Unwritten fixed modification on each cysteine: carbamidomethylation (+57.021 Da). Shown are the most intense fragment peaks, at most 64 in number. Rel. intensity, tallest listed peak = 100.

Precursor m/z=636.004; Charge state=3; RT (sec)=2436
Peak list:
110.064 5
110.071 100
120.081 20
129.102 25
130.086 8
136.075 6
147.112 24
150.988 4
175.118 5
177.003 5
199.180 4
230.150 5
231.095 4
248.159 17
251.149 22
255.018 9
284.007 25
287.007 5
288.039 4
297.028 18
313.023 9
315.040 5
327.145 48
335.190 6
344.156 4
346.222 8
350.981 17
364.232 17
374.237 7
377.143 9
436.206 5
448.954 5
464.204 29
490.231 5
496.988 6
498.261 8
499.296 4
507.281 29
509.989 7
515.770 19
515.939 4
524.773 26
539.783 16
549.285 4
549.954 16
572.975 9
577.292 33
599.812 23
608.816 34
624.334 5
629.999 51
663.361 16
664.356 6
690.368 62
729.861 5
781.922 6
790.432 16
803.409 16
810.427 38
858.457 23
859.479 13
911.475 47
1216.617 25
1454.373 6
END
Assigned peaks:
147.112  y1+
248.159  y2+
335.190  y3+
663.361  y6+
810.427  y7+
911.475  y8+
524.773  y9++
1216.617  y11+
608.816  y11++
790.432  y14++
572.975  y15+++
327.145  b2+
464.204  b3+
577.292  b4+
690.368  b5+
858.457  b7+
498.261  b8++
729.861  b12++
129.102  y1-H2O+
130.086  y1-NH3+
230.150  y2-H2O+
515.770  y9-H2O++
599.812  y11-H2O++
781.922  y14-NH3++
539.783  b9-H2O++
436.206  a3+
629.999  precursor-H2O+++
251.149  internal HL
364.232  internal HLI
110.071  imm(H)
120.081  imm(F)
Match: (+42.01)-FHHLIPAHTFTNISTK
Posterior probability: 0.99
Formula: C89H132N24O23
Monoisotopic mass: 1904.9897 Da
Protein's organism: Homo sapiens

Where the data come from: The sample derives from Homo sapiens. Digested with trypsin. Precursor fragmentation: HCD.